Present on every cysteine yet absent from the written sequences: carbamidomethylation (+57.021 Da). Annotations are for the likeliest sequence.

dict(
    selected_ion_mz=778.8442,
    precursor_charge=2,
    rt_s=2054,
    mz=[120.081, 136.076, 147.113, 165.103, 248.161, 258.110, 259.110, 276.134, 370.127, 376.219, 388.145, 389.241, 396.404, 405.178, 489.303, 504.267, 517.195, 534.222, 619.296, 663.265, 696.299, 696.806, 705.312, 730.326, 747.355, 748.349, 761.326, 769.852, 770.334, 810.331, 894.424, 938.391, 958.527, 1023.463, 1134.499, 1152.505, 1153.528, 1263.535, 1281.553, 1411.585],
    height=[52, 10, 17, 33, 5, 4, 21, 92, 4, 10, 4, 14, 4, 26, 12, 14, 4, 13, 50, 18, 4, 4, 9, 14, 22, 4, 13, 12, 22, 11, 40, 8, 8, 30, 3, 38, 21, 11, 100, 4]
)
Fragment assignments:
imm(F): 120.081
y1: 147.113
int(QE): 258.110
b2-NH3: 259.110
b2: 276.134
y3: 389.241
b3: 405.178
y4: 504.267
b4-NH3: 517.195
b4: 534.222
y5: 619.296
b5: 663.265
y11-H2O^2: 696.299
y11-H2O^2 M+1: 696.806
y11^2: 705.312
y6-NH3: 730.326
y6: 747.355
prec-NH3^2: 770.334
b6: 810.331
y7: 894.424
b7: 938.391
y8: 1023.463
y9-H2O: 1134.499
y9: 1152.505
b10-H2O: 1263.535
Hits: {"FQEEEFQN[+0.9840]DIEK": "99%"}
Theoretical neutral mass: 1555.6678 Da
Precursor error: +3.9 ppm
Share of listed intensity explained: 69%
Cleavages seen: 10 of 11
Protein: U6 snRNA (guanine-N(2))-methyltransferase THUMPD2 (THUMPD2, Q9BTF0)
Protein positions: 184-195
Organism: Homo sapiens
Precursor neutral mass: 1555.674 Da
Order not fixed by the main ion series: I10-E11

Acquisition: Sample origin: Homo sapiens. Enzyme used for proteolysis: trypsin. The data were collected using HCD fragmentation.